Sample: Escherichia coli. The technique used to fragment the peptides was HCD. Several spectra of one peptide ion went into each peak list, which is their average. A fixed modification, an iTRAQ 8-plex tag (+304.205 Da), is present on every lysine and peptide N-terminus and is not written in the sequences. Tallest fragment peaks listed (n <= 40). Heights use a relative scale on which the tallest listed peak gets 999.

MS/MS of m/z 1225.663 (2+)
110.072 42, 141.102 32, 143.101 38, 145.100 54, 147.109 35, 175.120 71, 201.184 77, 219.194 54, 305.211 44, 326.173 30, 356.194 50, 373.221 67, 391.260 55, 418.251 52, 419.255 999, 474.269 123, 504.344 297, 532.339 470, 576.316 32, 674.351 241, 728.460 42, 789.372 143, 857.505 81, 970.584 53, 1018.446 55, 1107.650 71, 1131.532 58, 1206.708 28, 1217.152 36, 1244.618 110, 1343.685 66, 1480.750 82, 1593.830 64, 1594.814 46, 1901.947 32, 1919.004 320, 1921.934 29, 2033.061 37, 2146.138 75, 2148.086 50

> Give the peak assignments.
175.12 y1+ +R, 373.22 y3+ +PT, 474.27 y4+ +T, 674.35 y6+ +AE, 789.37 y7+ +D, 1018.45 y9+ +ND, 1131.53 y10+ +L, 1244.62 y11+ +L, 1343.69 y12+ +V, 1480.75 y13+ +H, 1593.83 y14+ +L, 1919.00 y17+ +PVE, 419.26 b1+ +N, 532.34 b2+ +I, 728.46 b4+ +PV, 857.51 b5+ +E, 970.58 b6+ +L, 1107.65 b7+ +H, 1206.71 b8+ +V, 356.19 y3-NH3+, 1901.95 y17-NH3+, 391.26 a1+, 504.34 a2+, 1217.15 precursor-NH3++, 326.17 int PVE, 576.32 int PVELH, 110.07 imm H, 305.21 tag ion, 1594.81 y14+ 13C

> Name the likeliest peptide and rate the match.
NIPVELHVLLNDDAETPTR
Assignment confidence: 0.99
Alternatives: none

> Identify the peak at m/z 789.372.
That's y7+ at m/z 789.372, in other words the last 7 residues (DAETPTR), charge 1+.

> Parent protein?
Glutaredoxin 2 (grxB, P0AC59), residues 23 to 41.